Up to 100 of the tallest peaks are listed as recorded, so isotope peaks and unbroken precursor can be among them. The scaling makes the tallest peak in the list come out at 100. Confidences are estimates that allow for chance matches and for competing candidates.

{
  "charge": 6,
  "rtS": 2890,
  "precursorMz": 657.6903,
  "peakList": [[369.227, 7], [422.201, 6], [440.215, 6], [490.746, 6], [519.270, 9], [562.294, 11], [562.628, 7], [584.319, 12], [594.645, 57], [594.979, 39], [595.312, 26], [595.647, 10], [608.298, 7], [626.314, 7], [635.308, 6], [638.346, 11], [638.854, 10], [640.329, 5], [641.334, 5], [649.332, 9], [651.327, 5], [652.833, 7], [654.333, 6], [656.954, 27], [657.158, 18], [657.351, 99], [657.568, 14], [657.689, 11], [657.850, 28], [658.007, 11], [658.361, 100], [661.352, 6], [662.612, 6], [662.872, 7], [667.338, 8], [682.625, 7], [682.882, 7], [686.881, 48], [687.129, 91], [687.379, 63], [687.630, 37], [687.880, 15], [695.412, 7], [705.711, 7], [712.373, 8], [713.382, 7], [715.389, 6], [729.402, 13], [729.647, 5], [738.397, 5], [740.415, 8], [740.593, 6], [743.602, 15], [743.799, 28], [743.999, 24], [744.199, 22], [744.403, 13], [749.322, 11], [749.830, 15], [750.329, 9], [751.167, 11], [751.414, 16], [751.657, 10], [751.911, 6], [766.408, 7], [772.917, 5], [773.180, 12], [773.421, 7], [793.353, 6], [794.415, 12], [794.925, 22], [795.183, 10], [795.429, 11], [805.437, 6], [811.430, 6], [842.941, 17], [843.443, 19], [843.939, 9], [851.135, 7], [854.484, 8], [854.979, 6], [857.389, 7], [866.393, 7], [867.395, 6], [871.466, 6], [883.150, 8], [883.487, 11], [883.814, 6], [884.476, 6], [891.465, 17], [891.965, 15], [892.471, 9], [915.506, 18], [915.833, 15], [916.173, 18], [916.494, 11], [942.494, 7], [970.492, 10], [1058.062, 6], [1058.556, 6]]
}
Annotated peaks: 369.227 is y3+, 584.319 is y5+, 712.373 is y6+, 811.430 is y7+, 519.270 is y9++, 916.494 is y16++, 640.329 is y17+++, 1058.062 is y19++, 705.711 is y19+++, 729.402 is y20+++, 883.150 is y24+++, 915.506 is y25+++, 667.338 is b7+, 766.408 is b8+, 794.415 is y7-NH3+, 794.925 is y14-H2O++, 649.332 is b7-H2O+, 657.689 is p^6, 713.382 is y6+ iso1, 795.429 is y14-H2O++ iso1, 883.487 is y24+++ iso1, 883.814 is y24+++ iso2, 915.833 is y25+++ iso1, 916.173 is y25+++ iso2, 1058.556 is y19++ iso1
Proposed peptide: NLPPSGTVSSSGIPPHVKAPVSQPRVDAKPEVQSQPPR (strong)
PTMs: none | Elemental formula: C172H282N52O54 | Monoisotopic mass: 3940.0919 Da | Precursor error: +1.6 ppm | Bond coverage: 13 of 37 | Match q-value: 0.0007 | Neutral mass: 3940.098 Da | Residues the ladder does not order: N1-T7, S9-I13, P15-K18, P20-V21, Q23-K29, P30-E31, S34-Q35, P36-R38

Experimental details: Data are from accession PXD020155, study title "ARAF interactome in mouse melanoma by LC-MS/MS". The sample was sourced from Mus musculus. The sample: strain: NRAS-mutated mouse melanoma cells; material: cultured melanoma cells; medium: HAM F-12 with 10% fetal bovine serum; extract: anti-ARAF immunoprecipitation, on-bead tryptic digest. Protease used: trypsin. The fragmentation method was HCD, and the measurements were made on Q Exactive HF-X.